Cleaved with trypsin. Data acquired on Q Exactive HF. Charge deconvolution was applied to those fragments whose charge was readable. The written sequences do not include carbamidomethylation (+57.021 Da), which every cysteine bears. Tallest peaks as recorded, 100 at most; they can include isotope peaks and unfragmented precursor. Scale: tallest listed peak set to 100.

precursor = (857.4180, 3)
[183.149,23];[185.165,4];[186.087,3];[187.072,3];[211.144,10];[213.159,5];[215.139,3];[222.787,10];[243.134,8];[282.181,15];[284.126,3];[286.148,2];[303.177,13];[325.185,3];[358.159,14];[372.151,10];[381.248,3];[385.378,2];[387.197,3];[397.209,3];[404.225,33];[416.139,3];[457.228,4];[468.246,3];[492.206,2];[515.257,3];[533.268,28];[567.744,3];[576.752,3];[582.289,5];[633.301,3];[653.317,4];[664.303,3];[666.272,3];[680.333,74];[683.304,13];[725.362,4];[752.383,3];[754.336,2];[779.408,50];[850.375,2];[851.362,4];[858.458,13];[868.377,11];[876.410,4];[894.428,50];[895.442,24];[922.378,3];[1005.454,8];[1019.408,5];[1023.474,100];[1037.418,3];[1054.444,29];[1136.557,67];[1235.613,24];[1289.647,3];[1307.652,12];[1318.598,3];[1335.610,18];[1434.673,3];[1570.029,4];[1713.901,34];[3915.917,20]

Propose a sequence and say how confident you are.
GENDGPINAADPIAVLEDVFETQR
Reliability: very strong

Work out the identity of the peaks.
303.177 is y2 | 404.225 is y3 | 533.268 is y4 | 680.333 is y5 | 779.408 is y6 | 894.428 is y7 | 1023.474 is y8 | 1136.557 is y9 | 1235.613 is y10 | 187.072 is b2 | 416.139 is b4 | 683.304 is b7 | 868.377 is b9 | 1054.444 is b11 | 1335.610 is b14 | 1434.673 is b15 | 286.148 is y2-NH3 | 387.197 is y3-NH3 | 515.257 is y4-H2O | 876.410 is y7-H2O | 1005.454 is y8-H2O | 1289.647 is y11-NH3 | 666.272 is b7-NH3 | 850.375 is b9-H2O | 851.362 is b9-NH3 | 922.378 is b10-NH3 | 1037.418 is b11-NH3 | 1318.598 is b14-NH3 | 183.149 is int PI-CO | 185.165 is int VL-CO | 186.087 is int NA | 211.144 is int PI | 213.159 is int VL | 215.139 is int LE-CO | 243.134 is int LE | 282.181 is int PIA | 284.126 is int ADP | 325.185 is int PIN | 358.159 is int LED | 372.151 is int NAAD | 381.248 is int PIAV | 397.209 is int ADPI | 457.228 is int VLED | 582.289 is int PINAAD

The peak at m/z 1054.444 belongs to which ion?
The ion observed at m/z 1054.444 is b11. It represents the first 11 residues (GENDGPINAAD), charge 1+.